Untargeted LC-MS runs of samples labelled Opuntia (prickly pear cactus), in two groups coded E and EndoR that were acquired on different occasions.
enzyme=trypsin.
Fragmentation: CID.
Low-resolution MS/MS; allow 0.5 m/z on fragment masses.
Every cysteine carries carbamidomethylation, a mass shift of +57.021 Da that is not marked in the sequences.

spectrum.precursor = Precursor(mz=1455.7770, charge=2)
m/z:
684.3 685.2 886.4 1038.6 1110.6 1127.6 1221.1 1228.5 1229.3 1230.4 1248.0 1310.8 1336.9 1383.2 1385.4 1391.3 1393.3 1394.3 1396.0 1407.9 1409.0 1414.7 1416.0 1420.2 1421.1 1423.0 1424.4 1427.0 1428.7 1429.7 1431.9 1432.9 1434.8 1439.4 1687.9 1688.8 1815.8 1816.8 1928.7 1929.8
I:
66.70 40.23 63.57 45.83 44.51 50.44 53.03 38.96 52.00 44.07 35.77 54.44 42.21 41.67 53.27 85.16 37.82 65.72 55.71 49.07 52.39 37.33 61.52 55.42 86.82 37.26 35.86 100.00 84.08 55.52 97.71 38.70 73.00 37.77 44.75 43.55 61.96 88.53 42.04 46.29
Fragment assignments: y6 (684.3); y8 +TT (886.4); y11 +GAI (1127.6); y17 (1687.9); y19 +GA (1815.8); y28²⁺ (1391.3); y17+i (1688.8)
Suggested sequence: ELNDPENAVIGAFAGALTGAITTPLDVIK 90%
Elemental formula: C130H212N32O43 | Calculated mass: 2909.5386 Da | Precursor mass error: +0.3 ppm | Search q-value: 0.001 | Measured neutral mass: 2909.539 Da | Order not shown by the fragments: L2-I10, G11-A12, F13-T18, G19-I21, P24-K29